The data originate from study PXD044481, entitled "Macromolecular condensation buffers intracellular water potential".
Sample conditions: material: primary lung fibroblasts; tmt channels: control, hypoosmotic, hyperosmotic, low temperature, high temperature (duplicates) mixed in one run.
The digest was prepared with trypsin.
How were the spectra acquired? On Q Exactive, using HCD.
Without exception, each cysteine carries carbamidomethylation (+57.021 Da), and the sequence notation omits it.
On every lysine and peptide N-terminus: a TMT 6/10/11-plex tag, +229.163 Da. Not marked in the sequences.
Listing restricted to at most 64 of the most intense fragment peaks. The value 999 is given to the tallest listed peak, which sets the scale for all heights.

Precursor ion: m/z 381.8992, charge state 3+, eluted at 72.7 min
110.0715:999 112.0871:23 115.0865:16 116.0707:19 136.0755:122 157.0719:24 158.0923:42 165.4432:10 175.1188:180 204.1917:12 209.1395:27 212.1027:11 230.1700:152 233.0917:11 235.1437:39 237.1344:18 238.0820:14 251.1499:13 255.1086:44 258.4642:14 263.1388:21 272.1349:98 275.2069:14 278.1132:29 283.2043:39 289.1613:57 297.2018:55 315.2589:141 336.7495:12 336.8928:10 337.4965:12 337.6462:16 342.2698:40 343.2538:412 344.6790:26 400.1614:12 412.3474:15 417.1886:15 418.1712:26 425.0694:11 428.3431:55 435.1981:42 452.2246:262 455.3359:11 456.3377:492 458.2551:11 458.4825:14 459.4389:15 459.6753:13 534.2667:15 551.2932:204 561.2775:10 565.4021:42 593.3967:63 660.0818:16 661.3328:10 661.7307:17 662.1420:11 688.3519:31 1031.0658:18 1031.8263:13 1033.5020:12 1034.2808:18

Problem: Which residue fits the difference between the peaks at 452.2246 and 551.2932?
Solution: The interval measures 99.0686 and matches valine (V), residue mass 99.0684.

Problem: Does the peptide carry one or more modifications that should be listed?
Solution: None to report.

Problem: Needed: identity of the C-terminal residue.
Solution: R, that is, arginine.

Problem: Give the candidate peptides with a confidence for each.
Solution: ILHVYNR [99%]

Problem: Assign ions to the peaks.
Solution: imm. H at 110.07 | imm. R-NH3 at 112.09 | imm. Y at 136.08 | y_1-NH3+ at 158.09 | y_1+ at 175.12 | HV-CO internal at 209.14 | whole tag at 230.17 | VY-CO internal at 235.14 | HV internal at 237.13 | LH internal at 251.15 | VY internal at 263.14 | y_2-NH3+ at 272.13 | YN internal at 278.11 | y_2+ at 289.16 | b_3++ at 297.20 | a_1+ at 315.26 | b_1+ at 343.25 | y_5++ at 344.68 | a_2+ at 428.34 | y_3-NH3+ at 435.20 | y_3+ at 452.22 | b_2+ at 456.34 | y_4-NH3+ at 534.27 | y_4+ at 551.29 | a_3+ at 565.40 | b_3+ at 593.40 | y_5+ at 688.35

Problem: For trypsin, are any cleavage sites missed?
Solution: None.

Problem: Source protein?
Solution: A disintegrin and metalloproteinase with thrombospondin motifs 5 (Adamts5, Q9R001), residues 189 to 195.